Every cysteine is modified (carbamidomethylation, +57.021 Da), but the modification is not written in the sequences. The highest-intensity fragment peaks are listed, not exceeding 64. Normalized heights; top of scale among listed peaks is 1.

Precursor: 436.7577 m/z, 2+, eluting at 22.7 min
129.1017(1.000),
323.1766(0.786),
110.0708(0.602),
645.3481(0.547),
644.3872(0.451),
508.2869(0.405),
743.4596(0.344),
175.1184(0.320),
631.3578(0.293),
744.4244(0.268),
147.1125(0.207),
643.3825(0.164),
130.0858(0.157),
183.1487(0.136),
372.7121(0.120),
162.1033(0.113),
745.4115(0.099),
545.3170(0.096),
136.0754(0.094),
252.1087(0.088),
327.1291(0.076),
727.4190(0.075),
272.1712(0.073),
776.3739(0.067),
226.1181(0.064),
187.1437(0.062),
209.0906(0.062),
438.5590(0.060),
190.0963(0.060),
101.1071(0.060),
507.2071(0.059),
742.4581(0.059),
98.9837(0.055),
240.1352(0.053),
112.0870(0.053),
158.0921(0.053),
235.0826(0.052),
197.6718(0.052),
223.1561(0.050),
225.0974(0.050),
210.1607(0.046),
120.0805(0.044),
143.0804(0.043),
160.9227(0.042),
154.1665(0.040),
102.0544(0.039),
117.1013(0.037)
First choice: KVHGLYR (good, 95%)
Modifications: none; Monoisotopic mass: 871.5028 Da; Precursor mass error: -2.3 ppm; Matched intensity: 43%; Cleavages seen: 4 of 6; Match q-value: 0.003; Source protein: Secretory carrier-associated membrane protein 1 (SCAMP1, O15126); Location: 284-290; Organism: Homo sapiens; Neutral mass: 871.501 Da; Order taken from the database: G4-Y6
Labelled peaks: 323.18: y5++ | 110.07: Imm-H | 645.35: y5 | 508.29: y4 | 175.12: y1 | 744.42: y6 | 372.71: y6++ | 136.08: Imm-Y | 101.11: a1 | 112.09: Imm-R-NH3 | 158.09: y1-NH3 | 210.16: b2-H2O

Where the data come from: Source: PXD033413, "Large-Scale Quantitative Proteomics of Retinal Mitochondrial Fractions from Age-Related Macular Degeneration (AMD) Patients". organism=Homo sapiens. The sample: material: retinal pigment epithelium, organelle-enriched fraction; clinical group: early AMD (Minnesota Grading System stage 2). The peptides result from digestion with trypsin. Recorded on Orbitrap Fusion Lumos.